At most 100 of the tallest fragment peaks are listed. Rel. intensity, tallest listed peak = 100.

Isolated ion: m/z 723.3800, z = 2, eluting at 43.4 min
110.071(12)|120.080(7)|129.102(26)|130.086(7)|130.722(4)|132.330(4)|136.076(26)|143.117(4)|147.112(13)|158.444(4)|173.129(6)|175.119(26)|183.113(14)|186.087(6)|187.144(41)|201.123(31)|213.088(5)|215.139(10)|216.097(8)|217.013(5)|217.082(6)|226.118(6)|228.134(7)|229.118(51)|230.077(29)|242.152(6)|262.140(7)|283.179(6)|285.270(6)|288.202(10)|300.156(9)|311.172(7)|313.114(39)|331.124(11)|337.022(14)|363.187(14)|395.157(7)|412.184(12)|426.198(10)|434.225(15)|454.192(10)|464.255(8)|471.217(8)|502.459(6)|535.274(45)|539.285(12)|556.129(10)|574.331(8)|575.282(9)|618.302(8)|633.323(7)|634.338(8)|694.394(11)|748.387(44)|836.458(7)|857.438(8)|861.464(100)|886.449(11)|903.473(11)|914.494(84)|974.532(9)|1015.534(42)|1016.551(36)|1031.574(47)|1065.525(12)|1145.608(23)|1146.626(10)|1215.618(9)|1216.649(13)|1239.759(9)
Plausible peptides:
#1 IDANGILNVTATDK picked at isotope +1 (0.75)
#2 IDAN[+0.9840]GILNVTATDK (0.15)
A deamidated peptide is hard to tell from a heavier isotope of the unmodified one.
Ion assignments, assuming the first: 861.464 -> y8 | 229.118 -> b2 | 1031.574 -> y10 | 535.274 -> y5 | 748.387 -> y7 | 201.123 -> a2 | 129.102 -> y1-H2O | 1145.608 -> y11 | 434.225 -> y4 | 363.187 -> y3 | 147.112 -> y1 | 1216.649 -> y12 | 454.192 -> b5-NH3 | 300.156 -> b3 | 974.532 -> y9 | 471.217 -> b5 | 634.338 -> y6 | 262.140 -> y2 | 130.086 -> y1-NH3

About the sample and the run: Sampled organism(s): Homo sapiens. MS/MS fragmentation: HCD.